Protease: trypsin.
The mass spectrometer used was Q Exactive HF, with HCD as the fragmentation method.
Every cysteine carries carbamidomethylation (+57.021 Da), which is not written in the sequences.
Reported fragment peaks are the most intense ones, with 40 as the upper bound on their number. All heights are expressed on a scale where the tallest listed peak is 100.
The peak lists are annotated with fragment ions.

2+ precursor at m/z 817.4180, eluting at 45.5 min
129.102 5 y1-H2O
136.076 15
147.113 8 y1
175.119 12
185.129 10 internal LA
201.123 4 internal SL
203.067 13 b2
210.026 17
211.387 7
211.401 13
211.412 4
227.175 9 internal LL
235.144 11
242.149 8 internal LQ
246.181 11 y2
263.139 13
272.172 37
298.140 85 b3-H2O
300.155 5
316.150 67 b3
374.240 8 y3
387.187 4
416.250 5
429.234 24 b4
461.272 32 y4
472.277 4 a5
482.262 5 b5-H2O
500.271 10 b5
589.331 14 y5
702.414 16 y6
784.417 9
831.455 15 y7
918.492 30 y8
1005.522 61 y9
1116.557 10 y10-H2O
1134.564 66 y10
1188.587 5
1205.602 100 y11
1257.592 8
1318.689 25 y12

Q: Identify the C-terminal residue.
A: Lysine, written K.

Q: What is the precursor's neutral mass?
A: Take the m/z, subtract 1.00728, multiply what remains by 2, and you get 1632.821 Da.

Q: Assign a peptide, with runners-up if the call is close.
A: DSLLAESSELQSQVK
How sure: firm

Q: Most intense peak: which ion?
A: Peak at m/z 1205.602, assigned y11: the last 11 residues (AESSELQSQVK), charge 1+.

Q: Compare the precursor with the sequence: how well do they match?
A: Error +0.5 ppm vs. calculated m/z 817.4176.

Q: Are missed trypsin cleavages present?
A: No site was missed.

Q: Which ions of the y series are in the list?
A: y1, y2, y3, y4, y5, y6, y7, y8, y9, y10, y11 and y12.